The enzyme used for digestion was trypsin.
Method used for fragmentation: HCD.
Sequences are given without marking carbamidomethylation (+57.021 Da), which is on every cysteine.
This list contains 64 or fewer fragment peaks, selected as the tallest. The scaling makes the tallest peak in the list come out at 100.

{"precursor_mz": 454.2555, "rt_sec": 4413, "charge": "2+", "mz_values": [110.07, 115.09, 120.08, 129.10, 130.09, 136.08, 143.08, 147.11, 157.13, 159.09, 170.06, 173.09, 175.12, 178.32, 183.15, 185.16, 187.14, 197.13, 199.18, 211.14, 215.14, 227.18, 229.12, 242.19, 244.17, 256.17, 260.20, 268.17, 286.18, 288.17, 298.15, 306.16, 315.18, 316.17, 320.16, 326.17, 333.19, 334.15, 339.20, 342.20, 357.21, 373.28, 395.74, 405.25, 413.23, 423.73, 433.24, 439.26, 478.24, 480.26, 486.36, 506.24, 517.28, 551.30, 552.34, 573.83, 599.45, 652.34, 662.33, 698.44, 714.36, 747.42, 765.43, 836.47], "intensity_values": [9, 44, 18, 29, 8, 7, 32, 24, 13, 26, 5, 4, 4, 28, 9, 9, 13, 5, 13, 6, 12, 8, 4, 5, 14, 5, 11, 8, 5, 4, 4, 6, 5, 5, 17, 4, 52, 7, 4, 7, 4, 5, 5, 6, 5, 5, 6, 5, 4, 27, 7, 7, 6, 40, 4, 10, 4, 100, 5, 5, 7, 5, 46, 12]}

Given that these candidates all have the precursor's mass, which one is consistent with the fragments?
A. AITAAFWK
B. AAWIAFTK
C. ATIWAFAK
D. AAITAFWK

Option D. Matched b and y ions by option: 7 for A, 4 for B, 4 for C and 10 for D.

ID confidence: confident, 99%
Annotation: 115.09 [a2], 120.08 [immonium F], 129.10 [y1-H2O], 130.09 [y1-NH3], 143.08 [b2], 147.11 [y1], 159.09 [immonium W], 173.09 [int(TA)], 187.14 [int(IT-CO)], 197.13 [int(IT-H2O)], 215.14 [int(IT)], 256.17 [b3], 268.17 [int(AIT-H2O)], 286.18 [int(AIT)], 306.16 [int(FW-CO)], 315.18 [y2-H2O], 316.17 [y2-NH3], 320.16 [int(TAF)], 333.19 [y2], 334.15 [int(FW)], 339.20 [b4-H2O], 357.21 [b4], 433.24 [int(ITAF)], 480.26 [y3], 506.24 [int(TAFW)], 551.30 [y4], 652.34 [y5], 747.42 [y6-H2O], 765.43 [y6], 836.47 [y7]